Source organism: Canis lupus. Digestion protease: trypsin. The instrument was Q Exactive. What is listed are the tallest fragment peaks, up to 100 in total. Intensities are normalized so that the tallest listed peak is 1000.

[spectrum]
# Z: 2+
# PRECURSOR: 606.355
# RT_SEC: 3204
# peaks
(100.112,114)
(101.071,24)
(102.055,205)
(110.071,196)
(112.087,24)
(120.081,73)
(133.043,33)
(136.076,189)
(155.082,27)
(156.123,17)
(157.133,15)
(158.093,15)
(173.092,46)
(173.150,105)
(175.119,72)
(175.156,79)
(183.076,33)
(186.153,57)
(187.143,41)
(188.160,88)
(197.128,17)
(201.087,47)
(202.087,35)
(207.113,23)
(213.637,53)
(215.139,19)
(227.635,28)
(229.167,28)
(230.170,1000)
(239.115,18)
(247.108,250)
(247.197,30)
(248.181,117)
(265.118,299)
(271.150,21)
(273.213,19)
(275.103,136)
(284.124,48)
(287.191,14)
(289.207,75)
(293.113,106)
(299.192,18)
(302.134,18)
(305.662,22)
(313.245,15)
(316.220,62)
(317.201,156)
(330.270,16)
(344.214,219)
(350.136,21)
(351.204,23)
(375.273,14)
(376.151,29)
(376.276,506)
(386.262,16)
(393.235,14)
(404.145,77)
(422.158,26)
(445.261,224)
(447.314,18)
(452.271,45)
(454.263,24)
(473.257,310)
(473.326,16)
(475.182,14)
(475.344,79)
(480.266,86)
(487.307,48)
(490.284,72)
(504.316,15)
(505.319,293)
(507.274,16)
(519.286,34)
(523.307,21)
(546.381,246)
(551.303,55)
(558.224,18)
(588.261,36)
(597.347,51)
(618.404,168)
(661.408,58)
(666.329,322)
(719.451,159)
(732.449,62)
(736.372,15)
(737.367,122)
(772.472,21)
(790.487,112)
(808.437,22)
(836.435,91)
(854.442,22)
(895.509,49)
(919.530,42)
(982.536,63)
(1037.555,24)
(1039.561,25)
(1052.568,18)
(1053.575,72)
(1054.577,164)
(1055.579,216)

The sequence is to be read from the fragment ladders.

Neutral precursor mass: 1210.695 Da, from m/z 606.355 at charge 2+.

y series, read from the C-terminus, beginning at water plus a proton (19.018):
y1 376.276: +357.258 = K(+229.16)
y2 475.344: +99.068 = V
y3 546.381: +71.037 = A
y4 661.408: +115.027 = D
y5 732.449: +71.041 = A
y6 895.509: +163.060 = Y
MH+ minus the last y ion: 316.19 = S with the terminal +229.16

b ladder, starting at 1.007 for a proton, read from the N-terminus:
b1 317.201: +316.194 = S with the terminal +229.16
b2 480.266: +163.065 = Y
b3 551.303: +71.037 = A
b4 666.329: +115.026 = D
b5 737.367: +71.038 = A
b6 836.435: +99.068 = V
From the final b ion to the whole peptide (MH+ minus water): 357.26 = K(+229.16)

Result: (+229.16)-SYADAVK(+229.16), 1210.696 Da (calculated).

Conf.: 99%
Peak assignments: 376.276 y1; 475.344 y2; 546.381 y3; 661.408 y4; 732.449 y5; 895.509 y6; 317.201 b1; 480.266 b2; 551.303 b3; 666.329 b4; 737.367 b5; 836.435 b6; 289.207 a1; 452.271 a2; 523.307 a3; 808.437 a6; 597.347 parent-H2O^2; 350.136 int. YAD; 136.076 immonium Y; 230.170 intact tag